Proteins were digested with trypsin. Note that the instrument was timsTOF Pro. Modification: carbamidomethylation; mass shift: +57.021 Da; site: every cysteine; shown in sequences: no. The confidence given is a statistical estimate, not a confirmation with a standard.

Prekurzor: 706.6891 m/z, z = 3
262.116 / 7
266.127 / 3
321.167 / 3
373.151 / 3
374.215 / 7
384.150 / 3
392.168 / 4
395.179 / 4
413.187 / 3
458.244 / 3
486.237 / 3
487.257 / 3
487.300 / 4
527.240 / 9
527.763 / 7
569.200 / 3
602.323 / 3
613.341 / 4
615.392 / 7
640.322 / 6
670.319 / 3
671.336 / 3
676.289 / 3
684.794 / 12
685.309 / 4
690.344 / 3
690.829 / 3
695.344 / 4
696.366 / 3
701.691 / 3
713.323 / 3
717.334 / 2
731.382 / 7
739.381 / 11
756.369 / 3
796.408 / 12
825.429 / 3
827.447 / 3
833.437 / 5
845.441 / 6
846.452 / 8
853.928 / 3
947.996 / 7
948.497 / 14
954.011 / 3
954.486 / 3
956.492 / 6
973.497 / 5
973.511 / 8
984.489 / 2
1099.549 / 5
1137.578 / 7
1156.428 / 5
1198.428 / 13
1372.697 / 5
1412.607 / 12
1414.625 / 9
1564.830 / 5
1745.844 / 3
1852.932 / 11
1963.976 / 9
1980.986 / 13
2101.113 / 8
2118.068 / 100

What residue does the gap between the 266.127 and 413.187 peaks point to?
Peak-to-peak difference 147.060; matches phenylalanine (F), residue mass 147.068.

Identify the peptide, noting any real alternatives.
HQFNLVGWYQDDKLQAR (confidence 99%)

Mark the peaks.
266.127 = b2; 374.215 = y3; 395.179 = b3-H2O; 413.187 = b3; 487.257 = y8^2+; 487.300 = y4; 527.240 = b4; 615.392 = y5; 640.322 = b5; 690.344 = y11^2+; 739.381 = b6; 796.408 = b7; 827.447 = y7-H2O; 845.441 = y7; 956.492 = y8-NH3; 973.511 = y8; 1852.932 = y15; 1963.976 = y16-NH3; 1980.986 = y16